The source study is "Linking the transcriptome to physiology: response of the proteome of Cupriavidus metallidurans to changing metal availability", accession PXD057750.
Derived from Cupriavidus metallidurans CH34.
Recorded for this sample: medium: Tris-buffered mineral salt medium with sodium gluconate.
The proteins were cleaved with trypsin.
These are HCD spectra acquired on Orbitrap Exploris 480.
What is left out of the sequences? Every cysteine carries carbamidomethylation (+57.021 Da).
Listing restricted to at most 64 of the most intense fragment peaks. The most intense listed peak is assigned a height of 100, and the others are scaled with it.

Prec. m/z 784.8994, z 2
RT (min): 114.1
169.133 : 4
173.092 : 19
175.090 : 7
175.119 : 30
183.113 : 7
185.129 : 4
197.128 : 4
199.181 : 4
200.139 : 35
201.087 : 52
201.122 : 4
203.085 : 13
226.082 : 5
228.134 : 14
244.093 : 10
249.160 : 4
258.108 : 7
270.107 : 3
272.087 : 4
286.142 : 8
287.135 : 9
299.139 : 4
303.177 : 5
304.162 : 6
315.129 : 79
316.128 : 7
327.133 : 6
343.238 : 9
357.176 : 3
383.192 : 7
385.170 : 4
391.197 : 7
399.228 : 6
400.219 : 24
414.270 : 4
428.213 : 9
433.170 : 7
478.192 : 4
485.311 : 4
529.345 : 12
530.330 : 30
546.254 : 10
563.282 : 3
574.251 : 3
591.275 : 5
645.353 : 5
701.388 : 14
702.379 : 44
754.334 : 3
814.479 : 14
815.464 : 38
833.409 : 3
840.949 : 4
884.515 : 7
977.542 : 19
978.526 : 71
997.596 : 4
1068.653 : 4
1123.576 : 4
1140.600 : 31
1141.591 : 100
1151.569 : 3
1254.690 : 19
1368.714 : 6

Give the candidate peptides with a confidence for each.
- AENIYYIGDLIQ[Deamidated]R (98%)

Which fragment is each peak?
y9 = 1141.591, b3 = 315.129, y8 = 978.526, b2 = 201.087, y6 = 702.379, y7 = 815.464, internal-NI-CO = 200.139, y1 = 175.119, y4 = 530.330, y3-NH3 = 400.219, a2 = 173.092, y10 = 1254.690, internal-NI = 228.134, internal-EN = 244.093, a3 = 287.135, b4 = 428.213, internal-IGD = 286.142, internal-NIY = 391.197, y2 = 304.162, y7-H2O++ = 399.228, y11 = 1368.714, internal-YY = 327.133, internal-EN-H2O = 226.082, b5 = 591.275, y5 = 645.353, internal-YY-CO = 299.139, y9-H2O = 1123.576, internal-ENI = 357.176, b6 = 754.334, a5 = 563.282, b5-NH3 = 574.251

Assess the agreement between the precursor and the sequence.
With a calculated m/z of 784.9014, the error comes to -2.5 ppm.

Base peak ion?
That's y9 at m/z 1141.591, in other words the last 9 residues (YYIGDLIQR), charge 1+.

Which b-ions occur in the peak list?
b2, b3, b4, b5 and b6.